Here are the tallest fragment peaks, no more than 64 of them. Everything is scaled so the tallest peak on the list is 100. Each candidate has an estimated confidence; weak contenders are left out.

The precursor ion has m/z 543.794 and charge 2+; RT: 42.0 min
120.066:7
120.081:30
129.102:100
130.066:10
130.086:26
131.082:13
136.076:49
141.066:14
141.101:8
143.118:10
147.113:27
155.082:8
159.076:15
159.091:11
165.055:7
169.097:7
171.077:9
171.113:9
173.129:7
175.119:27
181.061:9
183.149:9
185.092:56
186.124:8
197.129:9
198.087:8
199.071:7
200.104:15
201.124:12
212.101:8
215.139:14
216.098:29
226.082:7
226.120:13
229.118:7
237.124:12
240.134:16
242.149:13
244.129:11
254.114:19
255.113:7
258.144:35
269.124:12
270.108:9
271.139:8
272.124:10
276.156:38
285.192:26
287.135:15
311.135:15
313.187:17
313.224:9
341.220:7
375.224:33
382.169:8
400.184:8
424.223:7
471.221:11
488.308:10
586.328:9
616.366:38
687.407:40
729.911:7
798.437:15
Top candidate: [Acetyl]-AASQAAGLVEK, 99%
Chemical formula: C46H79N13O17
Explained intensity: 54%
Backbone bonds with an ion: 8 of 10
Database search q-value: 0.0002
Stretches of unproven order: A1-A2, A6-G7
Marked peaks: 129.102 = y(1)-H2O, 185.092 = b(2), 687.407 = y(7), 276.156 = y(2), 616.366 = y(6), 258.144 = y(2)-H2O, 375.224 = y(3), 147.113 = y(1), 130.086 = y(1)-NH3, 254.114 = b(3)-H2O, 313.187 = int(AAGL), 200.104 = int(AAG), 287.135 = int(ASQ), 798.437 = y(8)-NH3, 242.149 = int(AGL), 269.124 = int(ASQ-H2O), 244.129 = a(3), 471.221 = b(5), 488.308 = y(4), 272.124 = b(3), 400.184 = b(4), 271.139 = int(QAA), 382.169 = b(4)-H2O, 341.220 = int(AGLV)

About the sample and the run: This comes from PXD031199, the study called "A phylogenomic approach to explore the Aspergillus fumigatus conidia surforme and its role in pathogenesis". The sample: material: conidial surface peptides (trypsin shaving); medium: potato dextrose agar. Proteolysis was carried out with trypsin. Spectra from Q Exactive HF.